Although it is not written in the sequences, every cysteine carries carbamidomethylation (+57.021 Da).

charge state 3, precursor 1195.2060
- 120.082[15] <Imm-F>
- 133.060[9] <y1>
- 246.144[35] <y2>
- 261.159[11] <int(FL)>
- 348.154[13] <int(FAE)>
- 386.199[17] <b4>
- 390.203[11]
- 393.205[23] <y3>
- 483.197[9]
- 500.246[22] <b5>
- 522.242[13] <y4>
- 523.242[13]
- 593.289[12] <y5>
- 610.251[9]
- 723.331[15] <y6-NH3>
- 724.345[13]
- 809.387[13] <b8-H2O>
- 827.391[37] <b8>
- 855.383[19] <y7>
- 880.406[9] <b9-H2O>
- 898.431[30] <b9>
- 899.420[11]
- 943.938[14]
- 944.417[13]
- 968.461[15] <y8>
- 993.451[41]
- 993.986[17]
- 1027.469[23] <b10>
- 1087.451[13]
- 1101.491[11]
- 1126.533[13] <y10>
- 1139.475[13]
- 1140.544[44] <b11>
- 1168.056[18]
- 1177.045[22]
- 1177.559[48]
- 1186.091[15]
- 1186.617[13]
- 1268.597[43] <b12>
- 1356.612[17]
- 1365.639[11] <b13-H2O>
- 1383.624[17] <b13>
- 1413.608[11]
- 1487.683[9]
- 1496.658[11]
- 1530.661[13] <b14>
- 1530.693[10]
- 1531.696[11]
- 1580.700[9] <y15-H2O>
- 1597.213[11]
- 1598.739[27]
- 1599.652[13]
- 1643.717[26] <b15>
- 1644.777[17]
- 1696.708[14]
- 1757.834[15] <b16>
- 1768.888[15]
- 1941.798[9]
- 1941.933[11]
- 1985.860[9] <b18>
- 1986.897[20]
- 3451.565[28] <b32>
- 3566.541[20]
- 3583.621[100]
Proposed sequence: SLGQNPTEAELQDM(+15.99)INEVDADGNGTIDFAEFLN
P(correct): 99%
Mods: oxidation on M14 | Formula: C151H231N39O60S | Precursor mass error: +0.5 ppm | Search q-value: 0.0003 | Order not fixed by the main ion series: S1-Q4, P6-E8, E17-V18, D19-N23, G24-T25, D27-F28

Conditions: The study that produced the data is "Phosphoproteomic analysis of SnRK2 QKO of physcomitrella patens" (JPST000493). Sample details: organism: Physcomitrella patens. Digestion was done with trypsin. The peptides were measured on TripleTOF 5600.